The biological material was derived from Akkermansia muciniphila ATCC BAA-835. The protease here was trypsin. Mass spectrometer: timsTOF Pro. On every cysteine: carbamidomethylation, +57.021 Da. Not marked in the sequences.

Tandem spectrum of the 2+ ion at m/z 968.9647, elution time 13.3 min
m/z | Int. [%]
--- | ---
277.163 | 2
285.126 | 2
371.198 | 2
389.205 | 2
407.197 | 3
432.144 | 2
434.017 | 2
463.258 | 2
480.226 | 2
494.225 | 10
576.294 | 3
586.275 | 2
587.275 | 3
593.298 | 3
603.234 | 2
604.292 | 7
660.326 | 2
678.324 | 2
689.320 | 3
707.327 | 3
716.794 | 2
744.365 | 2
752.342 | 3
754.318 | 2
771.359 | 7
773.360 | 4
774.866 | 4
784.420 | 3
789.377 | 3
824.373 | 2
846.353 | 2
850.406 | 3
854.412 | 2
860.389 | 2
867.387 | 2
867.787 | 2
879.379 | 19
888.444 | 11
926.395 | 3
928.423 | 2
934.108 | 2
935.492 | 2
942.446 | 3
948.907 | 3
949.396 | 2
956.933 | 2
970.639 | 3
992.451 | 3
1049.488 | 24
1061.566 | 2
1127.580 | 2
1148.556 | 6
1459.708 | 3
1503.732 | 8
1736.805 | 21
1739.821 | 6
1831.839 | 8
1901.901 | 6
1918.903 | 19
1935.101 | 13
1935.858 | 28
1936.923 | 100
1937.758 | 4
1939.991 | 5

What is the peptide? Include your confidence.
TVTSTNGQVGIGDNVSMEK
Certainty: near certain
Other possibilities: none found

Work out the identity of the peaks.
ion	m/z
b4-H2O	371.198
b4	389.205
y3	407.197
y4	494.225
a6	576.294
b6-H2O	586.275
b6-NH3	587.275
y5	593.298
b6	604.292
y6-H2O	689.320
y6	707.327
b8-H2O	771.359
y15^2	774.866
b8	789.377
y17-NH3^2	860.389
y8	879.379
b9	888.444
b10-NH3	928.423
y10	1049.488
y11	1148.556
y17	1736.805
precursor	1936.923

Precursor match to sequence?
The error is -3.1 ppm relative to the theoretical m/z of 968.9677.